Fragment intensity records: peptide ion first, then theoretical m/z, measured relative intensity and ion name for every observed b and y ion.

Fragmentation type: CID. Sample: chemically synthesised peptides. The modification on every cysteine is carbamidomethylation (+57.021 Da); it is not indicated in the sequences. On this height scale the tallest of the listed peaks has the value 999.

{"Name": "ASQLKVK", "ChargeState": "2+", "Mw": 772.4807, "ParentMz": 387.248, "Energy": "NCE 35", "mz_values": [147.113, 159.076, 244.184, 246.181, 264.661, 287.135, 308.213, 314.195, 351.729, 374.276, 400.219, 487.360, 528.314, 615.419, 627.382, 702.451], "intensity_values": [169, 182, 1, 191, 2, 117, 389, 2, 999, 276, 126, 671, 77, 575, 414, 86], "assignment": ["y1", "b2", "y4++", "y2", "b5++", "b3", "y5++", "b6++", "y6++", "y3", "b4", "y4", "b5", "y5", "b6", "y6"]}

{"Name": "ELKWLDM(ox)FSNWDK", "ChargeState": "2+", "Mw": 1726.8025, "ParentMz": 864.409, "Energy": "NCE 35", "mz_values": [243.134, 262.140, 371.229, 393.213, 398.685, 448.219, 472.203, 529.716, 540.265, 557.308, 562.262, 583.781, 586.258, 649.294, 670.392, 679.298, 733.842, 743.345, 785.419, 791.356, 796.362, 799.887, 932.455, 943.398, 1058.425, 1079.523, 1166.555, 1171.509, 1280.598, 1357.588, 1466.677, 1485.683, 1581.704, 1598.767], "intensity_values": [1, 20, 40, 10, 4, 69, 3, 12, 28, 115, 54, 1, 5, 106, 122, 37, 27, 467, 562, 34, 119, 197, 20, 999, 327, 44, 28, 425, 34, 491, 34, 22, 101, 3], "assignment": ["b2", "y2", "b3", "b6++", "y6++", "y3", "y7++", "y8++", "b8++", "b4", "y4", "b9++", "y9++", "y5", "b5", "y10++", "b11++", "y11++", "b6", "b12++", "y6", "y12++", "b7", "y7", "y8", "b8", "b9", "y9", "b10", "y10", "b11", "y11", "b12", "y12"]}

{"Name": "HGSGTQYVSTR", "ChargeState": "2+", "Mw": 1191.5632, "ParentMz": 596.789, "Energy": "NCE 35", "mz_values": [175.119, 195.088, 220.598, 276.167, 282.120, 313.169, 339.141, 363.199, 366.159, 415.693, 427.722, 440.189, 456.233, 459.209, 462.267, 509.733, 528.259, 568.247, 625.330, 731.311, 753.389, 830.379, 854.437, 911.458, 917.411, 998.490, 1018.459, 1055.512], "intensity_values": [26, 420, 2, 26, 73, 1, 31, 216, 10, 8, 3, 63, 7, 7, 138, 5, 51, 396, 193, 67, 137, 238, 76, 544, 25, 999, 39, 876], "assignment": ["y1", "b2", "b5++", "y2", "b3", "y5++", "b4", "y3", "b7++", "b8++", "y7++", "b5", "y8++", "b9++", "y4", "b10++", "y10++", "b6", "y5", "b7", "y6", "b8", "y7", "y8", "b9", "y9", "b10", "y10"]}

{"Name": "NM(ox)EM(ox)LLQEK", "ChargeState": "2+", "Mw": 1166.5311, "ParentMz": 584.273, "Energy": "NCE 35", "mz_values": [259.153, 262.086, 276.155, 389.212, 391.128, 404.214, 453.734, 517.298, 527.251, 538.164, 630.382, 651.248, 764.332, 777.417, 892.390, 906.460, 1021.433, 1053.495], "intensity_values": [25, 293, 235, 10, 101, 494, 88, 413, 409, 177, 298, 160, 351, 344, 218, 999, 147, 10], "assignment": ["y4++", "b2", "y2", "y6++", "b3", "y3", "y7++", "y4", "y8++", "b4", "y5", "b5", "b6", "y6", "b7", "y7", "b8", "y8"]}

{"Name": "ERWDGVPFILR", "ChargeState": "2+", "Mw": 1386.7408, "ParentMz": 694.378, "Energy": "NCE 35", "mz_values": [286.151, 288.203, 323.208, 372.177, 372.742, 401.253, 401.287, 420.704, 472.230, 494.238, 548.355, 550.780, 551.806, 587.257, 607.322, 629.856, 644.279, 645.408, 743.347, 744.477, 801.498, 840.400, 916.525, 987.468, 1100.552, 1102.604, 1213.636], "intensity_values": [74, 22, 7, 5, 5, 34, 34, 9, 35, 20, 18, 28, 6, 628, 28, 999, 42, 369, 128, 70, 836, 11, 89, 72, 71, 204, 110], "assignment": ["b2", "y2", "y5++", "b6++", "y6++", "y7++", "y3", "b7++", "b3", "b8++", "y4", "b9++", "y9++", "b4", "b10++", "y10++", "b5", "y5", "b6", "y6", "y7", "b7", "y8", "b8", "b9", "y9", "b10"]}

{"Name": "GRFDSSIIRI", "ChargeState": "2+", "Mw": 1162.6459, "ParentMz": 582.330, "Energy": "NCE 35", "mz_values": [214.130, 282.132, 288.203, 301.205, 361.198, 382.190, 401.287, 402.235, 438.732, 476.225, 514.371, 516.783, 601.403, 650.289, 688.435, 763.373, 803.462, 876.457, 950.531, 1032.558], "intensity_values": [67, 4, 42, 4, 18, 46, 46, 16, 38, 851, 67, 999, 85, 45, 785, 254, 107, 184, 259, 45], "assignment": ["b2", "b5++", "y2", "y5++", "b3", "b7++", "y3", "y7++", "b8++", "b4", "y4", "b9++", "y5", "b6", "y6", "b7", "y7", "b8", "y8", "b9"]}

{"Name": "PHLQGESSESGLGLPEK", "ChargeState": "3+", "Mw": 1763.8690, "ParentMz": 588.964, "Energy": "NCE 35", "mz_values": [187.108, 235.119, 272.160, 276.155, 328.703, 331.666, 348.203, 357.213, 373.208, 375.182, 400.729, 418.698, 465.251, 476.262, 483.220, 486.292, 508.767, 526.736, 533.283, 543.314, 552.283, 555.247, 611.789, 616.804, 640.299, 645.315, 656.398, 662.326, 696.841, 709.344, 713.419, 745.368, 749.358, 765.886, 800.451, 809.889, 834.415, 836.390, 929.494, 965.432, 1016.526, 1052.464, 1103.558, 1109.486, 1222.570, 1279.591, 1392.675], "intensity_values": [6, 24, 1, 17, 21, 16, 11, 5, 602, 23, 117, 27, 53, 67, 195, 208, 60, 322, 16, 744, 62, 199, 572, 6, 425, 46, 149, 104, 999, 19, 260, 39, 47, 19, 273, 171, 2, 36, 41, 64, 8, 7, 9, 36, 1, 3, 1], "assignment": ["y3++", "b2", "y5++", "y2", "y6++", "b6++", "b3", "y7++", "y3", "b7++", "y8++", "b8++", "y9++", "b4", "b9++", "y4", "y10++", "b10++", "b5", "y5", "y11++", "b11++", "b12++", "y12++", "b13++", "y13++", "y6", "b6", "b14++", "y14++", "y7", "b15++", "b7", "y15++", "y8", "b16++", "y16++", "b8", "y9", "b9", "y10", "b10", "y11", "b11", "b12", "b13", "b14"]}

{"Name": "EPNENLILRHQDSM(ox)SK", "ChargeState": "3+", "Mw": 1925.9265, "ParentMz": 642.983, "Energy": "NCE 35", "mz_values": [191.094, 227.103, 234.145, 341.146, 381.180, 424.682, 468.212, 470.188, 502.733, 540.296, 559.275, 583.239, 584.231, 608.825, 615.817, 672.359, 672.855, 697.315, 711.298, 729.380, 730.368, 793.901, 810.399, 847.402, 848.357, 850.923, 890.918, 923.483, 1079.584], "intensity_values": [1, 6, 10, 8, 6, 15, 85, 7, 129, 11, 183, 61, 14, 20, 999, 83, 83, 14, 26, 106, 129, 36, 3, 9, 37, 71, 58, 1, 2], "assignment": ["y3++", "b2", "y2", "b3", "y3", "y7++", "y4", "b4", "y8++", "b9++", "y9++", "y5", "b5", "b10++", "y10++", "y11++", "b11++", "b6", "y6", "y12++", "b12++", "y13++", "b7", "b14++", "y7", "y14++", "b15++", "b8", "b9"]}

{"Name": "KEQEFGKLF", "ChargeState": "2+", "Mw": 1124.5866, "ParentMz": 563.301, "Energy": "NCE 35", "mz_values": [166.086, 258.127, 258.145, 279.170, 306.181, 331.661, 360.172, 386.203, 407.265, 424.219, 464.287, 480.761, 499.253, 515.246, 611.355, 662.314, 719.336, 740.398, 847.431, 868.456, 960.515, 997.499], "intensity_values": [21, 37, 37, 202, 2, 1, 2, 24, 47, 15, 76, 999, 10, 78, 110, 94, 109, 39, 553, 51, 32, 144], "assignment": ["y1", "b4++", "b2", "y2", "y5++", "b5++", "b6++", "b3", "y3", "b7++", "y4", "b8++", "y8++", "b4", "y5", "b5", "b6", "y6", "b7", "y7", "b8", "y8"]}

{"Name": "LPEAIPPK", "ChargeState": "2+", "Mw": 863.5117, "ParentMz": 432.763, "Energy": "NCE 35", "mz_values": [147.113, 211.144, 244.166, 263.173, 327.695, 340.187, 341.218, 376.221, 411.224, 454.302, 524.308, 525.340, 621.361, 654.382, 718.413, 751.435], "intensity_values": [10, 54, 18, 1, 3, 32, 283, 999, 55, 28, 157, 87, 21, 192, 15, 99], "assignment": ["y1", "b2", "y2", "y5++", "y6++", "b3", "y3", "y7++", "b4", "y4", "b5", "y5", "b6", "y6", "b7", "y7"]}

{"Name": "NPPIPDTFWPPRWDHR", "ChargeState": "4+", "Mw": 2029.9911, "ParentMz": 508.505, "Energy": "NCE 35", "mz_values": [143.073, 156.593, 175.119, 205.100, 212.103, 214.106, 257.133, 289.484, 307.146, 309.156, 312.178, 321.835, 383.862, 385.196, 422.240, 432.884, 433.723, 466.567, 482.249, 504.909, 519.293, 537.260, 575.289, 607.306, 613.284, 619.634, 634.320, 639.657, 648.823, 699.347, 709.864, 735.367, 756.860, 769.385, 805.387, 866.438, 882.436, 910.455, 963.491, 1068.515], "intensity_values": [1, 5, 14, 4, 29, 4, 3, 3, 5, 10, 70, 96, 248, 29, 117, 245, 92, 67, 617, 1, 6, 61, 999, 213, 22, 16, 63, 39, 164, 39, 5, 140, 18, 8, 40, 19, 135, 2, 1, 8], "assignment": ["y3+++", "y2++", "y1", "y4+++", "b2", "y3++", "y5+++", "y6+++", "y4++", "b3", "y2", "y7+++", "y8+++", "y5++", "b4", "y9+++", "y6++", "y10+++", "y7++", "y11+++", "b5", "y12+++", "y8++", "y14+++", "y4", "b15+++", "b6", "y15+++", "y9++", "y10++", "b12++", "b7", "y11++", "y5", "y12++", "y6", "b8", "y14++", "y7", "b9"]}